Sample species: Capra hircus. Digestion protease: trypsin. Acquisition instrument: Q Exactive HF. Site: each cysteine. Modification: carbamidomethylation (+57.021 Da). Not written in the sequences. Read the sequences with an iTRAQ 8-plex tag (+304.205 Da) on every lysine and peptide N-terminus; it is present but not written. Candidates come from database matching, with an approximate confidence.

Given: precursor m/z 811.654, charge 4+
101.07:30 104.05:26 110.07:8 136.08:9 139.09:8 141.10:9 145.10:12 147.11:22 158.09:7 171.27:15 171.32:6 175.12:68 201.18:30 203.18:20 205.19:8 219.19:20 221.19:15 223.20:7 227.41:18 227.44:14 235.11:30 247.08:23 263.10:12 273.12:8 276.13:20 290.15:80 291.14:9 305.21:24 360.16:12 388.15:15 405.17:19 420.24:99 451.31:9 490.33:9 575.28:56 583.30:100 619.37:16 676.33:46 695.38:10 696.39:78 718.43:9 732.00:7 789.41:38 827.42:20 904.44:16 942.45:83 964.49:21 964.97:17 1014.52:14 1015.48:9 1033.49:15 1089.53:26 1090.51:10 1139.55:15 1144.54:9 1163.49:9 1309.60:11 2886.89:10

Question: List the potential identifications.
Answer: N[+0.9840]YIMDFQVGKEFEEDLTGIDDR [0.99]

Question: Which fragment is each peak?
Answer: 101.07 Q immonium | 104.05 M immonium | 136.08 Y immonium | 158.09 y1-NH3 | 175.12 y1 | 235.11 int(DF-CO) | 247.08 int(MD) | 263.10 int(DF) | 273.12 y2-NH3 | 276.13 int(FQ) | 290.15 y2 | 360.16 int(IMD) | 388.15 y3-NH3 | 405.17 y3 | 420.24 b1 | 490.33 int(GK) | 575.28 y5 | 583.30 b2 | 676.33 y6 | 696.39 b3 | 789.41 y7 | 827.42 b4 | 904.44 y8 | 942.45 b5 | 964.49 y14++ | 1015.48 y9-H2O | 1033.49 y9 | 1089.53 b6 | 1309.60 y11

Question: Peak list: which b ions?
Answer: b1, b2, b3, b4, b5 and b6.

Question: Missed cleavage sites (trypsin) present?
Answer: 1 found, after K10.

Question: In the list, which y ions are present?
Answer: y1, y2, y3, y5, y6, y7, y8, y9, y11 and y14.